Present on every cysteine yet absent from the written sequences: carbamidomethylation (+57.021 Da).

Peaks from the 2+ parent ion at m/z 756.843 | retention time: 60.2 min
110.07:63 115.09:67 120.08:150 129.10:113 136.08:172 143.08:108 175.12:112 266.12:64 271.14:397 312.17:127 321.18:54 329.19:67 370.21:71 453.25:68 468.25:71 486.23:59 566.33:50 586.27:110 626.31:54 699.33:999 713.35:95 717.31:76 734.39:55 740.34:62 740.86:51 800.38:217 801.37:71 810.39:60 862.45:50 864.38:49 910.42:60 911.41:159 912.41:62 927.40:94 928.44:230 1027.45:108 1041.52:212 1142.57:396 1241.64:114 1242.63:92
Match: DVRDYFMPCPGR, 0.99
Chemical formula: C65H97N19O19S2; Explained intensity: 40%; Bonds covered: 7 of 11; Organism: Homo sapiens; Measured neutral mass: 1511.671 Da; Order taken from the database: V2-D4, P8-C9, P10-G11
Fragment annotation: 120.08 immonium F, 136.08 immonium Y, 175.12 y1, 312.17 y3-NH3, 329.19 y3, 486.23 b4, 586.27 y5, 699.33 y11++, 717.31 y6, 864.38 y7, 927.40 b7, 1027.45 y8

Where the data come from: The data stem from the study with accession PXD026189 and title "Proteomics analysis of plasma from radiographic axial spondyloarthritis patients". The sample was prepared from Homo sapiens. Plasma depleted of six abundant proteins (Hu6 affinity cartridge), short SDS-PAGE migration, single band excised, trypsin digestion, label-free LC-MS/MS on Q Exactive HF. The sample: material: depleted plasma; time: baseline; treatment: none (pre-treatment); clinical group: axial spondyloarthritis, responder. The protease used was trypsin. The experiment used Q Exactive HF as its mass spectrometer.